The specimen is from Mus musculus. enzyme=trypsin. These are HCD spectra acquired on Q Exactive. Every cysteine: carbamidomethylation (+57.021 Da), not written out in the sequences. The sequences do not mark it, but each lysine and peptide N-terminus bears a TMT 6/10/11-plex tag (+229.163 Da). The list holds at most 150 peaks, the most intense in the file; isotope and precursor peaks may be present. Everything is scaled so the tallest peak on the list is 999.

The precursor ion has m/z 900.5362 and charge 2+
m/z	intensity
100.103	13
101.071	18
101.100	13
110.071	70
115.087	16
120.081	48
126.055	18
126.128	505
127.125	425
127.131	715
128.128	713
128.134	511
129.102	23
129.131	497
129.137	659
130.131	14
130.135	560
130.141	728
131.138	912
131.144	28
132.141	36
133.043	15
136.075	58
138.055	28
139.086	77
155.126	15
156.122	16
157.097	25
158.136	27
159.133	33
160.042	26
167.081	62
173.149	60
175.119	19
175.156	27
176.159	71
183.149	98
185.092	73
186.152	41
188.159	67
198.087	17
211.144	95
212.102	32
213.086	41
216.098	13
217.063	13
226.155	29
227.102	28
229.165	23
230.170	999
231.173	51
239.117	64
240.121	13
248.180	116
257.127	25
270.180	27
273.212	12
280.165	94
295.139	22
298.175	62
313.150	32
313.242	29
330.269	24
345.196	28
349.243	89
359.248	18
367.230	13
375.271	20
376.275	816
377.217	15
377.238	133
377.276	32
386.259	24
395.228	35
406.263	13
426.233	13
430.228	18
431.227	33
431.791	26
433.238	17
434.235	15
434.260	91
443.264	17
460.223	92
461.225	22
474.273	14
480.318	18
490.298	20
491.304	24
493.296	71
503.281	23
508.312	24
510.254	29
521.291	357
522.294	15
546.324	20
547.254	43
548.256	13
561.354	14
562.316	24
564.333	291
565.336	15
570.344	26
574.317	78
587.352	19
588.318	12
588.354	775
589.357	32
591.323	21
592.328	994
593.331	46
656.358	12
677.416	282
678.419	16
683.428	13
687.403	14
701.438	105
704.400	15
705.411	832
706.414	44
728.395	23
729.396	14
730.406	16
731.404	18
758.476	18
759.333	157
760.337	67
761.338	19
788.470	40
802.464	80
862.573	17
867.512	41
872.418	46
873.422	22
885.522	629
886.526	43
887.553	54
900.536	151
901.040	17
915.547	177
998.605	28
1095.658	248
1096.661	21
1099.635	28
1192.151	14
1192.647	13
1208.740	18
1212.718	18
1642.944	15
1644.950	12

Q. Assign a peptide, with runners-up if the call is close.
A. FGSAIPIPSLPDK
P(correct): 0.99
Other possibilities: none

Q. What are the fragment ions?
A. Imm-F at 120.081, reporter ion at 126.128, reporter ion at 127.125, reporter ion at 127.131, reporter ion at 128.128, reporter ion at 128.134, reporter ion at 129.131, reporter ion at 129.137, reporter ion at 130.131, reporter ion at 130.135, reporter ion at 130.141, reporter ion at 131.138, reporter ion at 131.144, reporter ion iso1 at 132.141, internal-PS-CO at 157.097, internal-PS-H2O at 167.081, internal-IP-CO at 183.149, internal-PS at 185.092, internal-GSA-H2O at 198.087, internal-IP at 211.144, internal-PD at 213.086, internal-GSA at 216.098, whole tag at 230.170, whole tag iso1 at 231.173, internal-IPS-H2O at 280.165, internal-IPS at 298.175, a1 at 349.243, y1-NH3 at 359.248, y1 at 376.275, b1 at 377.238, y1 iso1 at 377.276, internal-PIPS at 395.228, a2 at 406.263, b2 at 434.260, y6(2+) at 443.264, y2-NH3 at 474.273, y2 at 491.304, a3 at 493.296, b3-H2O at 503.281, internal-PIPSL at 508.312, internal-PSLPD at 510.254, b3 at 521.291, b3 iso1 at 522.294, a4 at 564.333, a4 iso1 at 565.336, y3-H2O at 570.344, b4-H2O at 574.317, y3 at 588.354, y3 iso1 at 589.357, b4 at 592.328, b4 iso1 at 593.331, a5 at 677.416, a5 iso1 at 678.419, y4-H2O at 683.428, b5-H2O at 687.403, y4 at 701.438, b5 at 705.411, b5 iso1 at 706.414, y5 at 788.470, b6 at 802.464, y6-H2O at 867.512, y6 at 885.522, y6 iso1 at 886.526, a7 at 887.553, precursor(2+) at 900.536, precursor(2+) iso1 at 901.040, b7 at 915.547, y7 at 998.605, y8 at 1095.658, y8 iso1 at 1096.661, b9 at 1099.635, y9 at 1208.740, b10 at 1212.718